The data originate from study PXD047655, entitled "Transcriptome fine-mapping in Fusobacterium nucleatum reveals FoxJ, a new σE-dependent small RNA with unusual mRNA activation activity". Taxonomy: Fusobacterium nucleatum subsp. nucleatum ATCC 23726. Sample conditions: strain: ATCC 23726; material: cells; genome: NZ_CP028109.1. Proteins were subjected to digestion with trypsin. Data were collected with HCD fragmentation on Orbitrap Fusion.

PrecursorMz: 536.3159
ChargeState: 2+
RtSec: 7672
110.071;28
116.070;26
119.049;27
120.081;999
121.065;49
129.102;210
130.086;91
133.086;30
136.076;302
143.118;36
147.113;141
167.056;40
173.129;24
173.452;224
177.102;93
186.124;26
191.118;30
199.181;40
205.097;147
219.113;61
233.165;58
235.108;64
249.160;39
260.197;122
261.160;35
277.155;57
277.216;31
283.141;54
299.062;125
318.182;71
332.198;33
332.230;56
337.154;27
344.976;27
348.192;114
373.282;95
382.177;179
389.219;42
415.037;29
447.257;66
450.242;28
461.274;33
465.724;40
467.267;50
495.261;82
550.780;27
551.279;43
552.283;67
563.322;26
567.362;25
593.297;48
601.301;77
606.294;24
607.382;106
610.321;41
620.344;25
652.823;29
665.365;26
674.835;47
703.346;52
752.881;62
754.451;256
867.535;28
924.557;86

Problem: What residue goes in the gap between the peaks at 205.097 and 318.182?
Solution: The residue mass of leucine or isoleucine (L/I) is 113.084, which matches the gap of 113.085.

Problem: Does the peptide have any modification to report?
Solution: No, none to report.

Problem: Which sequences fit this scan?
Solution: FGIFAYLLK
Confidence: 0.99

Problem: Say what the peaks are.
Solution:
ion	m/z
imm(F)	120.08
y1-H2O	129.10
y1-NH3	130.09
imm(Y)	136.08
y1	147.11
a2	177.10
internal FA-CO	191.12
b2	205.10
internal FA	219.11
internal IF-CO	233.17
internal AY	235.11
internal YL-CO	249.16
y2	260.20
internal IF	261.16
internal YL	277.16
b3	318.18
internal IFA	332.20
internal AYL	348.19
y3	373.28
internal FAY	382.18
internal GIFA	389.22
internal AYLL	461.27
internal IFAY	495.26
y5	607.38
y6	754.45
y7	867.54
y8	924.56

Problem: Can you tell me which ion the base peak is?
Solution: Assignment for m/z 120.081: imm(F), i.e. the immonium ion of phenylalanine.

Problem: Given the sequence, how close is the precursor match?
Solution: A theoretical m/z of 536.3155 puts the error at +0.7 ppm.

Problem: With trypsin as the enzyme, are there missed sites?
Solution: Missed cleavages: none.

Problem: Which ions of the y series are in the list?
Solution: y1, y2, y3, y5, y6, y7 and y8.